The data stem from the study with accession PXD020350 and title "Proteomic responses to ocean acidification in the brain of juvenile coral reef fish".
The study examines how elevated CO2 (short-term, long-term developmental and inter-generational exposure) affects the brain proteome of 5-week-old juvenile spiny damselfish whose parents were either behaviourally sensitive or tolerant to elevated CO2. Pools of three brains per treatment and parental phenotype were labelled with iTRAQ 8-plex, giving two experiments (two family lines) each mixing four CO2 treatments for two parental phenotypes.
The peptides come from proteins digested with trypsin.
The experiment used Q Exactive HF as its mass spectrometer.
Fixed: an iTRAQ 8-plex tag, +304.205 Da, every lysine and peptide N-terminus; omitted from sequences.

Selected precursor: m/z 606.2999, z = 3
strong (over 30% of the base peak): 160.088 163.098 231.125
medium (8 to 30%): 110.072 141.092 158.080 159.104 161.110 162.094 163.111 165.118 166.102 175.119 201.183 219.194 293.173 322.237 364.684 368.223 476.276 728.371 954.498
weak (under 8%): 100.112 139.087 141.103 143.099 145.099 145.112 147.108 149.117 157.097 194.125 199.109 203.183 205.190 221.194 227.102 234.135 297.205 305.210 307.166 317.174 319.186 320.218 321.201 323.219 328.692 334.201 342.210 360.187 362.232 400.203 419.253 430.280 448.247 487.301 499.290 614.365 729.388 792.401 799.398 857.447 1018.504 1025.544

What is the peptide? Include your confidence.
GGGHDAPENTM(+15.99)AAIR (99%)

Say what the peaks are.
[(175.119, "y1"), (430.280, "y4"), (792.401, "y7"), (1018.504, "y9"), (362.232, "b1"), (419.253, "b2"), (476.276, "b3"), (307.166, "b4²⁺"), (728.371, "b5"), (364.684, "b5²⁺"), (799.398, "b6"), (400.203, "b6²⁺"), (342.210, "y3-NH3"), (614.365, "y6-CH4SO"), (857.447, "y8-CH4SO"), (954.498, "y9-CH4SO"), (110.072, "imm(H)"), (305.210, "cleaved tag")]

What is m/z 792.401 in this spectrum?
m/z 792.401 corresponds to y7, i.e. the last 7 residues (NTMAAIR), charge 1+.

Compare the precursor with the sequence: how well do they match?
The m/z calculates to 606.3020, so the error is -3.4 ppm.

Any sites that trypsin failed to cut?
The peptide contains none.